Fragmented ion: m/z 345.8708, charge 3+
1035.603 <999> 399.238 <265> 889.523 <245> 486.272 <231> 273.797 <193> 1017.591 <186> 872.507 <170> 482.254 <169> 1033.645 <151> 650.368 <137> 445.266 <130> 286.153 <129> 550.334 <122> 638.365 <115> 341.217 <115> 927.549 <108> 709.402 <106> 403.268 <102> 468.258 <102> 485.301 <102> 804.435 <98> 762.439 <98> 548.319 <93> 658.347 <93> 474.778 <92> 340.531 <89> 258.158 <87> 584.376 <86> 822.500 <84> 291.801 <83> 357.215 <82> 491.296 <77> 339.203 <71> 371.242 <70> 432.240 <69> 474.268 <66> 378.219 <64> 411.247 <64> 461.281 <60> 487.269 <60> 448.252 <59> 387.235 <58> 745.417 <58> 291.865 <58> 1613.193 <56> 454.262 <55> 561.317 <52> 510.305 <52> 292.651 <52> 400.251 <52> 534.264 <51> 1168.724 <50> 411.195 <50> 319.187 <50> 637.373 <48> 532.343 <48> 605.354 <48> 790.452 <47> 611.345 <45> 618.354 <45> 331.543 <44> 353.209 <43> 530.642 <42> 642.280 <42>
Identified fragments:
403.268 → y4
550.334 → y5
637.373 → y6
319.187 → y6 2+
286.153 → b2
399.238 → b3
486.272 → b4
889.523 → b7
445.266 → b7 2+
468.258 → b4-H2O
872.507 → b7-NH3
258.158 → a2
371.242 → a3
1035.603 → p
491.296 → int(SFKK)
487.269 → b4 iso1
First choice: RELSFKKGA, 99%
Modifications: none
Chemical formula: C46H78N14O13
Theoretical neutral mass: 1034.5873 Da
Mass error: +3.2 ppm
Bonds covered: 5 of 8
Precursor neutral mass: 1034.591 Da

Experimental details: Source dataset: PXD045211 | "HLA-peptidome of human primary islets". organism=Homo sapiens. Islets lysed by bead beating in IGEPAL buffer; HLA-I complexes immunoprecipitated with W6/32 beads, peptides acid-eluted, 5 kDa filtered, C18 cleaned; nanoElute Aurora C18 60 min gradient on timsTOF SCP, DDA-PASEF. No protease digestion was performed before the peptides were measured. Measured on timsTOF SCP.